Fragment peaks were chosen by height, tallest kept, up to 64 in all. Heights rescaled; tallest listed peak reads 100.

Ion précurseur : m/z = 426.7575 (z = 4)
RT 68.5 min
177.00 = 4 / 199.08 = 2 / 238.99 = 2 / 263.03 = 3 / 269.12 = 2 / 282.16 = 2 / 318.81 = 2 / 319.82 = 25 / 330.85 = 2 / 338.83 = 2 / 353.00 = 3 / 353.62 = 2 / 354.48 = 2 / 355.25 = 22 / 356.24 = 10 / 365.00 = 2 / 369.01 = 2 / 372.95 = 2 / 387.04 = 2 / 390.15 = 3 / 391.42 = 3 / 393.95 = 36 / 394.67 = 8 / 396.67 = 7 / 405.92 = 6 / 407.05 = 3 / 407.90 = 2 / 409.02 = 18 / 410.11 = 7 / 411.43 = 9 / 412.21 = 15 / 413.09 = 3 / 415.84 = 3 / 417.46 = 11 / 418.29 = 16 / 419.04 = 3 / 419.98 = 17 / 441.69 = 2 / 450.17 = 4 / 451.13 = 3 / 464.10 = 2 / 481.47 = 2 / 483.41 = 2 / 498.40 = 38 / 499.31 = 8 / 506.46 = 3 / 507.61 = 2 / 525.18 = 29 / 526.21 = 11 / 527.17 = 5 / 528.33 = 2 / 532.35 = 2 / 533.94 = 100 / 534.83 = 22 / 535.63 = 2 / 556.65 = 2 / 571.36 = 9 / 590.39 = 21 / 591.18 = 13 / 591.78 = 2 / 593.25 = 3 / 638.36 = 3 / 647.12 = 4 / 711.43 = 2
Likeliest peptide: RSPALIALRYLFQR
Estimated confidence: high
Modified residues: none | Error: +0.8 ppm | Matched intensity: 57% | Observed mass: 1703.001 Da | Order not shown by the fragments: R1-A4, L8-Y10, F12-R14
Peaks accounted for:
177.00 = 4 (?) / 199.08 = 2 (?) / 238.99 = 2 (?) / 263.03 = 3 (?) / 269.12 = 2 (?) / 282.16 = 2 (?) / 318.81 = 2 (?) / 319.82 = 25 (b6^2) / 330.85 = 2 (?) / 338.83 = 2 (?) / 353.00 = 3 (?) / 353.62 = 2 (?) / 354.48 = 2 (?) / 355.25 = 22 (b7^2) / 356.24 = 10 (?) / 365.00 = 2 (?) / 369.01 = 2 (?) / 372.95 = 2 (?) / 387.04 = 2 (?) / 390.15 = 3 (?) / 391.42 = 3 (?) / 393.95 = 36 (y9^3) / 394.67 = 8 (?) / 396.67 = 7 (?) / 405.92 = 6 (?) / 407.05 = 3 (?) / 407.90 = 2 (?) / 409.02 = 18 (?) / 410.11 = 7 (?) / 411.43 = 9 (?) / 412.21 = 15 (b4) / 413.09 = 3 (b4 M+1) / 415.84 = 3 (?) / 417.46 = 11 (?) / 418.29 = 16 (?) / 419.04 = 3 (?) / 419.98 = 17 (?) / 441.69 = 2 (?) / 450.17 = 4 (y3) / 451.13 = 3 (?) / 464.10 = 2 (?) / 481.47 = 2 (?) / 483.41 = 2 (?) / 498.40 = 38 (y7^2) / 499.31 = 8 (?) / 506.46 = 3 (?) / 507.61 = 2 (?) / 525.18 = 29 (b5) / 526.21 = 11 (b5 M+1) / 527.17 = 5 (?) / 528.33 = 2 (?) / 532.35 = 2 (?) / 533.94 = 100 (y8^2) / 534.83 = 22 (?) / 535.63 = 2 (?) / 556.65 = 2 (?) / 571.36 = 9 (b10^2) / 590.39 = 21 (y9^2) / 591.18 = 13 (?) / 591.78 = 2 (?) / 593.25 = 3 (?) / 638.36 = 3 (b6) / 647.12 = 4 (y10^2) / 711.43 = 2 (?)

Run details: Sample details: material: liver. Proteolysis was carried out with trypsin. Acquired with CID fragmentation. Fragment tolerance: 0.5 m/z.